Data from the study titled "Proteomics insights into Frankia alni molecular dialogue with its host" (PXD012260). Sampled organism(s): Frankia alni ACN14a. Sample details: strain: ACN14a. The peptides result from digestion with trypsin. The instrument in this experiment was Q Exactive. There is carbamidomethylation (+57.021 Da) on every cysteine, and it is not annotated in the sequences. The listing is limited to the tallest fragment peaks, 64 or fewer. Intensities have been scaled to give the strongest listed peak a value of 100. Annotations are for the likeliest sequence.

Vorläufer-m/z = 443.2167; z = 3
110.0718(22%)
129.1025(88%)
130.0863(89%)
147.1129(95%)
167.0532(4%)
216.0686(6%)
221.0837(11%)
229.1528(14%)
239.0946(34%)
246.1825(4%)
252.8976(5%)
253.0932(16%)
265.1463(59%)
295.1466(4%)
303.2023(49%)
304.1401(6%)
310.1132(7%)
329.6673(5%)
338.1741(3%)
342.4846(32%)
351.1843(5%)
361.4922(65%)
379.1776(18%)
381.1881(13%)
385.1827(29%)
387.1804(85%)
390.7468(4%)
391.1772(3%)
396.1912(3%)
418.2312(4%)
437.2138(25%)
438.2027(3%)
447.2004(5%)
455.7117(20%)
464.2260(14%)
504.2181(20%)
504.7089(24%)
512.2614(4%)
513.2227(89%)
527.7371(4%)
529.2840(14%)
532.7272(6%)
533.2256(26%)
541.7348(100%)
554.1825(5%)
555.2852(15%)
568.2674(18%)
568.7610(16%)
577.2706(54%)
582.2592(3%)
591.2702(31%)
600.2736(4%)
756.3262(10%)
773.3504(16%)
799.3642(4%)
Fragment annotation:
y(1) +K	147.1129
y(2) +V	246.1825
y(3) +G	303.2023
y(4) +D	418.2312
y(5) +H	555.2852
y(7) +ED	799.3642
b(4)	529.2840
b(4)(2+)	265.1463
b(5)(2+) +E	329.6673
b(6) +D	773.3504
b(6)(2+)	387.1804
b(7)(2+) +H	455.7117
b(8)(2+) +D	513.2227
b(9)(2+) +G	541.7348
b(10)(2+) +V	591.2702
y(1)-H2O	129.1025
y(1)-NH3	130.0863
y(2)-NH3	229.1528
y(7)-H2O(2+)	391.1772
y(10)-H2O(2+)	577.2706
b(4)-NH3	512.2614
b(6)-NH3	756.3262
b(7)-NH3(2+)	447.2004
b(8)-H2O(2+)	504.2181
b(8)-NH3(2+)	504.7089
b(9)-H2O(2+)	532.7272
b(9)-NH3(2+)	533.2256
b(10)-H2O(2+)	582.2592
precursor-H2O(3+)	437.2138
int(DH)	253.0932
int(HDG)	310.1132
imm. H	110.0718
Putative peptide: RRTDEDHDGVK
Assignment confidence: secure, 99%
Formula: C52H86N20O21; Explained intensity: 77%; Bond coverage: 7 of 10